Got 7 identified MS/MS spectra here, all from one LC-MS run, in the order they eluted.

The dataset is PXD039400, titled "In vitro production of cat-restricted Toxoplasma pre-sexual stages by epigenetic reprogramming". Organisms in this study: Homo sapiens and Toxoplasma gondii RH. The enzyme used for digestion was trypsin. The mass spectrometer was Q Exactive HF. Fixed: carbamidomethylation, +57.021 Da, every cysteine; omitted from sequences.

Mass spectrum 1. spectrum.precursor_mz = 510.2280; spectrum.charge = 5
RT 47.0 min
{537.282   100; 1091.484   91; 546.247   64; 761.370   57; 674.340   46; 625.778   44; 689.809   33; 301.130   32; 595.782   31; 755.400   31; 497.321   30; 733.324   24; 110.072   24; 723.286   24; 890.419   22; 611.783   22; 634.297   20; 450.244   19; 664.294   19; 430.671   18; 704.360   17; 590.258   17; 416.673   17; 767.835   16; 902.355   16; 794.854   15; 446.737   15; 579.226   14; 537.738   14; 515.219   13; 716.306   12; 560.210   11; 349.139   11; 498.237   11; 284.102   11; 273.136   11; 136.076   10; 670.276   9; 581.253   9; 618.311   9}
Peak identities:
y3 450.244
y4 537.282
y5 674.340
y6 761.370
y7 890.419
y9 1091.484
y9++ 546.247
y10++ 595.782
y14++ 794.854
b2 301.130
b4 579.226
b6 723.286
b7++ 430.671
b14+++ 515.219
y9-NH3++ 537.738
b12-H2O++ 670.276
a2 273.136
imm H 110.072
imm Y 136.076
Match: YHYDSGHVSSSHVSNESHSFQR
Confidence: near certain
Other contenders: -
Share of listed intensity explained: 61% | Bond coverage: 13 of 21 | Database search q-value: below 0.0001 | Protein match: Cell division protein, putative (BN1205_074980, A0A0F7UWQ2) | Location: 203-224 | Protein's organism: Toxoplasma gondii | Precursor neutral mass: 2546.104 Da | Order taken from the database: Y1-H2, Y3-D4, S5-G6, S9-H12, F20-R22

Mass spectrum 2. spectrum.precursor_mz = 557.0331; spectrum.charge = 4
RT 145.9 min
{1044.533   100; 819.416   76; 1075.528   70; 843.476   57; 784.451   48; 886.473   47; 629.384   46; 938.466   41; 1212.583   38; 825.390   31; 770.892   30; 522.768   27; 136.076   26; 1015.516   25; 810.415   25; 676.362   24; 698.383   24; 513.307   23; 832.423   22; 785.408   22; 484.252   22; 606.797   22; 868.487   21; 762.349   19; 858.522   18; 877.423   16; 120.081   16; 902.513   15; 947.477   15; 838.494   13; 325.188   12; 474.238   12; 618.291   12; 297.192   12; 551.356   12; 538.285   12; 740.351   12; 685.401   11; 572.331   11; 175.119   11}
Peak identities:
y6 810.415
y7 947.477
y7++ 474.238
y8 1044.533
y8++ 522.768
b5 513.307
b6 676.362
internal NLP 325.188
imm Y 136.076
Match: KIAAEYYDNLPHYNSWIK
Confidence: very likely
Other contenders: -
Share of listed intensity explained: 24% | Bond coverage: 5 of 17 | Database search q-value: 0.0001 | Protein match: Sphingolipid delta(4)-desaturase DES1 (DEGS1, O15121) | Location: 278-295 | Protein's organism: Homo sapiens | Precursor neutral mass: 2224.103 Da | Order taken from the database: K1-E5, Y7-L10, Y13-K18
Probable co-eluting peptide: VFIIDPSGAIHHINNSTYAR, charge 4, m/z 557.04; its peaks: y1 175.119, y7 825.390, y8 938.466, y9 1075.528, y10 1212.583

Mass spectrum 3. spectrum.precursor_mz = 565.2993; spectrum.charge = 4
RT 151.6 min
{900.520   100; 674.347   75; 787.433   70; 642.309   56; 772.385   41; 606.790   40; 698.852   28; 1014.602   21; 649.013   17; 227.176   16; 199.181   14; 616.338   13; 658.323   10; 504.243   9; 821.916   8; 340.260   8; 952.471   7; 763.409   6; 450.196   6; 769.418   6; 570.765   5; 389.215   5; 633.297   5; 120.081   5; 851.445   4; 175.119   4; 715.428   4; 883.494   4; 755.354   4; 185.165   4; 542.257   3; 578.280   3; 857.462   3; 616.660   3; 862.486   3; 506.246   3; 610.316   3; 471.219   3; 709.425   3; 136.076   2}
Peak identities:
y1 175.119
y8++ 506.246
y10++ 578.280
y11++ 606.790
y12++ 642.309
y13++ 698.852
y14++ 772.385
y15++ 821.916
y18++ 952.471
b7 616.338
b9 862.486
y12-H2O++ 633.297
b18-NH3++ 851.445
a2 185.165
imm F 120.081
Match: LVAAGGFVFLAGGSGEREEVHR
Confidence: very likely
Other contenders: -
Share of listed intensity explained: 36% | Bond coverage: 9 of 21 | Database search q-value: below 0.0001 | Precursor neutral mass: 2257.168 Da | Order taken from the database: L1-A4, G5-F7, G13-S14, G15-H21
Probable co-eluting peptide: ILLLGLDNAGK, charge 2, m/z 563.85; its peaks: b2 227.176, b3 340.260, y4 389.215, y5 504.243, y7 674.347, y8 787.433, y9 900.520

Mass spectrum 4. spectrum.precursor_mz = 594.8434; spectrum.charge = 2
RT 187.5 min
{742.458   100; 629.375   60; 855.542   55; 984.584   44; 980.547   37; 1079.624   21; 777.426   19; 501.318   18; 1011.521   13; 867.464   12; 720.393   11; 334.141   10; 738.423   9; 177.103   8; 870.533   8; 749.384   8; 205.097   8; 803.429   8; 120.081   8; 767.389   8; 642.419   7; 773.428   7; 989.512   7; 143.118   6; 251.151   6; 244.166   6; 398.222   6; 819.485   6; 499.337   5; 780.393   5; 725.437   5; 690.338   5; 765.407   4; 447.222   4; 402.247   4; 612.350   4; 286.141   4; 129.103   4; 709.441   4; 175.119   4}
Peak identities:
y1 175.119
y3 402.247
y4 501.318
y5 629.375
y6 742.458
y7 855.542
y8 984.584
b2 205.097
b3 334.141
b4 447.222
y5-NH3 612.350
y6-NH3 725.437
a2 177.103
imm F 120.081
Match: GFEILQVNLR
Confidence: near certain
Other contenders: -
Share of listed intensity explained: 58% | Bond coverage: 7 of 9 | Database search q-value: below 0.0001 | Protein match: Beta'-coat protein (BN1205_062230, V5B518) | Location: 367-376 | Protein's organism: Toxoplasma gondii | Precursor neutral mass: 1187.672 Da | Order taken from the database: G1-F2, N8-L9

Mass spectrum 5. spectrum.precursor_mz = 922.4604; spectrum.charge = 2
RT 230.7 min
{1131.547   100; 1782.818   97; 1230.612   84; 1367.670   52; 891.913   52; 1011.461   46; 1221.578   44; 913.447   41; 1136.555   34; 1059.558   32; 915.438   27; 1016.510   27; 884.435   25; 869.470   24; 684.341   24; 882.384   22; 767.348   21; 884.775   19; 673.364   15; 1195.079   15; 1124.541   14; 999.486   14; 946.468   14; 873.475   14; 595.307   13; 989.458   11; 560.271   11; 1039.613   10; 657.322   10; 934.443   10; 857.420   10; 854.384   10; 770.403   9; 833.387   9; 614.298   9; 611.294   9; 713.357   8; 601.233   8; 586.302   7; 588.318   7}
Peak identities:
y5 588.318
y8 1016.510
y9 1131.547
y10 1230.612
y11 1367.670
y11++ 684.341
b5 614.298
b6 713.357
y7-H2O 869.470
y8-NH3 999.486
a5 586.302
p-H2O++ 913.447
Match: ESFLHVDEWLAEVNR
Confidence: very likely
Other contenders: -
Share of listed intensity explained: 40% | Bond coverage: 5 of 14 | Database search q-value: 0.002 | Protein match: Rab1 protein (BN1205_076430, A0A125YFT6) | Location: 98-112 | Protein's organism: Toxoplasma gondii | Precursor neutral mass: 1842.906 Da | Order taken from the database: E1-L4, E8-L10, A11-R15
Probable co-eluting peptide: LPPGEYILVPSTFEPNKDGDFCIR, charge 3, m/z 922.13; its peaks: y4 595.307, b6 657.322, y6 767.348, y7 882.384, y10 1221.578, y15 1782.818

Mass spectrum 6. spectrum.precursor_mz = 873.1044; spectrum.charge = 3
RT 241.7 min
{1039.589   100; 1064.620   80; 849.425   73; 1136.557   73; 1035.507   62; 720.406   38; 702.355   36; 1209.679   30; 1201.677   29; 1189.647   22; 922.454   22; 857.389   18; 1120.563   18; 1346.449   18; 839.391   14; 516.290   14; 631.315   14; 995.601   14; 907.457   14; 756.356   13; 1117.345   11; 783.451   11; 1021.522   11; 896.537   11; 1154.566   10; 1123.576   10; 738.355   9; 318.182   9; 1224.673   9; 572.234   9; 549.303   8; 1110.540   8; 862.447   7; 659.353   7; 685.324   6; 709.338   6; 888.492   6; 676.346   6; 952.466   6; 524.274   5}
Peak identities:
y5 516.290
y6 631.315
y7 702.355
y8 849.425
y9 1035.507
y10 1136.557
b9 756.356
y7-NH3 685.324
b13-H2O 1120.563
Match: ALPGGASSDIATPTEITWFADQAAAR
Confidence: very likely
Other contenders: -
Share of listed intensity explained: 36% | Bond coverage: 7 of 25 | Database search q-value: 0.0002 | Protein match: Regulator of chromosome condensation (RCC1) repeat-containing protein (TGRH88_049820, A0A7J6JXJ1) | Location: 196-221 | Protein's organism: Toxoplasma gondii | Precursor neutral mass: 2616.291 Da | Order taken from the database: A1-D9, I10-I16, Q22-R26

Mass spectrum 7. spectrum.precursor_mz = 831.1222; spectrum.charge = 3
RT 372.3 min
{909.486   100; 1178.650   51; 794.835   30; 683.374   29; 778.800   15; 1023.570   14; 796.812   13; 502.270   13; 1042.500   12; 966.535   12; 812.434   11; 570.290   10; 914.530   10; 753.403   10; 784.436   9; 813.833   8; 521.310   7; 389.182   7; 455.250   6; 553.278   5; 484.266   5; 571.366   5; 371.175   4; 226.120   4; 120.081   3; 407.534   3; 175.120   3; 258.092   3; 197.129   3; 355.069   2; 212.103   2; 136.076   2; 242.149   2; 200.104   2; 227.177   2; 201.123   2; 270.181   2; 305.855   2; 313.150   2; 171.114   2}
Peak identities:
y4 521.310
y6 812.434
y7 909.486
y7++ 455.250
y10 1178.650
b2 171.114
b3 242.149
b6 570.290
b7 683.374
internal AQ 200.104
internal PQ 226.120
internal IL 227.177
internal PC 258.092
internal LGV 270.181
internal PCI 371.175
internal PQY 389.182
internal LPQY 502.270
imm F 120.081
imm Y 136.076
Match: AVAQEAIFPCILGVLPQYIFNK
Confidence: very likely
Other contenders: -
Share of listed intensity explained: 61% | Bond coverage: 8 of 21 | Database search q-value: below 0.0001 | Protein match: Eukaryotic translation initiation factor 5B (BN1205_031600, B9QNC2) | Location: 1006-1027 | Protein's organism: Toxoplasma gondii | Precursor neutral mass: 2490.345 Da | Order taken from the database: A1-V2, Q4-A6, F8-L12, G13-L15, Q17-Y18, I19-K22